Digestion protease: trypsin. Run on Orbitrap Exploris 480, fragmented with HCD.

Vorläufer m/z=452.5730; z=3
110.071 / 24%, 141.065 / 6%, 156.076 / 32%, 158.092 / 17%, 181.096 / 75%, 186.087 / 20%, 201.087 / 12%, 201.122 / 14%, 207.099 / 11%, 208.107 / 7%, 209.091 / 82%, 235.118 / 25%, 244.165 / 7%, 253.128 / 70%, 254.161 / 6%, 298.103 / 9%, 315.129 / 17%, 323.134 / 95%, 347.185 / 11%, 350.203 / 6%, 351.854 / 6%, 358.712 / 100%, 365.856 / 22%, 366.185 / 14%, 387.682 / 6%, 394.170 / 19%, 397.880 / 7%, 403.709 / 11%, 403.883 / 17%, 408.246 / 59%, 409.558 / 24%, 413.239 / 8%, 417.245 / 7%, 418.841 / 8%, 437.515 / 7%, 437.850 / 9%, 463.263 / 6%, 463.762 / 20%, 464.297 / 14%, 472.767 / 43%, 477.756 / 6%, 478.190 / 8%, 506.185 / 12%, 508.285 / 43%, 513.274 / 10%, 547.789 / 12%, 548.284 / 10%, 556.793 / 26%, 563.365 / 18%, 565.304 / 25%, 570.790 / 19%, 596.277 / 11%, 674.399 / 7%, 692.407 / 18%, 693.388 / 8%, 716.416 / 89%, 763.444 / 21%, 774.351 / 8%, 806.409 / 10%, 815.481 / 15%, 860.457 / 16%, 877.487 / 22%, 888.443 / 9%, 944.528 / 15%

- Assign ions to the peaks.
  156.076: y1 +H, 253.128: y2 +P, 463.263: y4 +PI, 716.416: y6 +PR, 358.712: y6++, 815.481: y7 +V, 408.246: y7++, 944.528: y8 +E, 472.767: y8++, 508.285: y9++ +A, 565.304: y10++ +N, 409.558: y11+++ +P, 235.118: y2-H2O, 350.203: y6-NH3++, 463.762: y8-H2O++, 556.793: y10-NH3++, 209.091: b2-H2O, 323.134: b3-H2O, 394.170: b4-H2O, 158.092: int. NA-CO, 186.087: int. NA, 201.087: int. AE, 254.161: int. PR, 315.129: int. NAE, 464.297: int. PRPI, 110.071: immonium H

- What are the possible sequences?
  {"EPNAEVPRPIPH": "high, 99%"}